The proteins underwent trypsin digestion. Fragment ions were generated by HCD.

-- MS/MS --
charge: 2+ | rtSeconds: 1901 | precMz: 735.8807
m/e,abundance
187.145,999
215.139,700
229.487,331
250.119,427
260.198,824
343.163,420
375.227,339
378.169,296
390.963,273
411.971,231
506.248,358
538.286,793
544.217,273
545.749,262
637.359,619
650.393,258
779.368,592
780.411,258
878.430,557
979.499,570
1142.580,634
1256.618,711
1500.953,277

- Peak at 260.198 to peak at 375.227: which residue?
  Delta = 115.029; match: aspartate (D) (residue mass 115.027).

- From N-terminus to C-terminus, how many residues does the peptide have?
  Its length is 12 residues.

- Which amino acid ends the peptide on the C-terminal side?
  Lysine, symbol K.

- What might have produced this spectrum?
  LTNYDNLVYDIK - 99%

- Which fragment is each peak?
  y2 at 260.198, y3 at 375.227, y4 at 538.286, y5 at 637.359, y8 at 979.499, y9 at 1142.580, y10 at 1256.618, b2 at 215.139, a2 at 187.145, DNL internal at 343.163, VYD internal at 378.169

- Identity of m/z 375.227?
  The signal at m/z 375.227 is annotated y3: the last 3 residues (DIK), charge 1+.

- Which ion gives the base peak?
  m/z: 187.145 | Ion: a2 | Description: the first 2 residues (LT), charge 1+, minus CO

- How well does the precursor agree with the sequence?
  Computed m/z 735.8774, giving +4.5 ppm error.